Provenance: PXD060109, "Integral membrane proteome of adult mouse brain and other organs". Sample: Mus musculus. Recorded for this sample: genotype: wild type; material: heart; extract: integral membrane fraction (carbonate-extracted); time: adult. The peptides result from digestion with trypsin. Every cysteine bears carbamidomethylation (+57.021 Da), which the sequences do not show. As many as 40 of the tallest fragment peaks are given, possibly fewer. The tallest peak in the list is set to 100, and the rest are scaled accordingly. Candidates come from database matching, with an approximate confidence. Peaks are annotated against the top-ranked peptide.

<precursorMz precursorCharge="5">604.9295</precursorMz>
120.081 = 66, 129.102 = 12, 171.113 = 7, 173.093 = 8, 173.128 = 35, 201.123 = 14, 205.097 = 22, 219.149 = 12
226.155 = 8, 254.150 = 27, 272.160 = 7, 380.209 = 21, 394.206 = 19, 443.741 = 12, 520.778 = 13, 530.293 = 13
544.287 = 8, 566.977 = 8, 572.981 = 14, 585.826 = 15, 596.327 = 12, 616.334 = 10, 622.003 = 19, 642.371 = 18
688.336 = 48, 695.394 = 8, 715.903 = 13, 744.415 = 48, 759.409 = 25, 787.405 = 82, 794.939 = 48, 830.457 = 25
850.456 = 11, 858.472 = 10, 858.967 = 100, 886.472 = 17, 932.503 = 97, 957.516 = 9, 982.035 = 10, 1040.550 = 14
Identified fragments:
| m/z | ion |
|---|---|
| 596.327 | y5 |
| 695.394 | y6 |
| 585.826 | y10++ |
| 642.371 | y11++ |
| 715.903 | y12++ |
| 744.415 | y13++ |
| 794.939 | y14++ |
| 530.293 | y14+++ |
| 830.457 | y15++ |
| 858.967 | y16++ |
| 572.981 | y16+++ |
| 932.503 | y17++ |
| 622.003 | y17+++ |
| 982.035 | y18++ |
| 544.287 | b6 |
| 688.336 | b8 |
| 787.405 | b9 |
| 394.206 | b9++ |
| 886.472 | b10 |
| 443.741 | b10++ |
| 957.516 | b11 |
| 850.456 | y16-NH3++ |
| 1040.550 | b12-H2O |
| 520.778 | b12-H2O++ |
| 759.409 | a9 |
| 171.113 | internal-VA |
| 173.093 | internal-AT |
| 173.128 | internal-TV-CO |
| 201.123 | internal-TV |
| 205.097 | internal-FG |
| 254.150 | internal-VAT-H2O |
| 272.160 | internal-VAT |
| 120.081 | Imm-F |
Putative peptide: GGRSSVSGVVATVFGATGFLGRYVVNHLGR (99%)
Modifications: none
Molecular formula: C134H214N42O38
Theoretical neutral mass: 3019.6104 Da
Cleavages seen: 16 of 29
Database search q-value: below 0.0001
Precursor neutral mass: 3019.611 Da
Order not fixed by the main ion series: G1-V6, S7-G8, G21-V24, N26-R30